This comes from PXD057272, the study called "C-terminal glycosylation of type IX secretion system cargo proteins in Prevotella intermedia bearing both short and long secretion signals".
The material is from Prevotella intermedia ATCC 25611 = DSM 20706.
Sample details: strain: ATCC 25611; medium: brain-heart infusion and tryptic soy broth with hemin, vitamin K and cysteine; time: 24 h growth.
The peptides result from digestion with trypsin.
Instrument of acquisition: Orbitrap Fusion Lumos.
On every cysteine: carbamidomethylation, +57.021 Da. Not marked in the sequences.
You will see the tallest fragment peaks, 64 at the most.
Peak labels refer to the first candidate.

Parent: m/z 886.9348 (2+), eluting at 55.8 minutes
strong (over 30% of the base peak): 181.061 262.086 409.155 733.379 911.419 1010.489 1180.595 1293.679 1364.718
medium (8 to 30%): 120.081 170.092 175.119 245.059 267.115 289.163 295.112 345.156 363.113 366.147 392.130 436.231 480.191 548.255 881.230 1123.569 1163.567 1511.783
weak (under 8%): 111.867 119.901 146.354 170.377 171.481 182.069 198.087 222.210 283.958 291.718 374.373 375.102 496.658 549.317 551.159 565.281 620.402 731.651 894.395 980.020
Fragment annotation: {"175.119": "y1", "289.163": "y2", "436.231": "y3", "549.317": "y4", "911.419": "y6", "1010.489": "y7", "1123.569": "y8", "1180.595": "y9", "1293.679": "y10", "1364.718": "y11", "1511.783": "y12", "262.086": "b2", "409.155": "b3", "480.191": "b4", "894.395": "y6-NH3", "1163.567": "y9-NH3", "198.087": "b2-CH4SO", "245.059": "b2-NH3", "345.156": "b3-CH4SO", "392.130": "b3-NH3", "267.115": "internal M[+15.9949]F-CO", "295.112": "internal M[+15.9949]F", "363.113": "internal CW[+15.9949]", "366.147": "internal M[+15.9949]FA", "120.081": "imm. F"}
Peptide candidates:
* NM[+15.9949]FALGLVCW[+15.9949]LFNR	fairly high
Elemental formula: C81H121N21O20S2
Monoisotopic mass: 1771.8538 Da
Precursor error: +0.7 ppm
Share of listed intensity explained: 76%
Cleavages seen: 11 of 13
Order taken from the database: N1-M2, C9-W10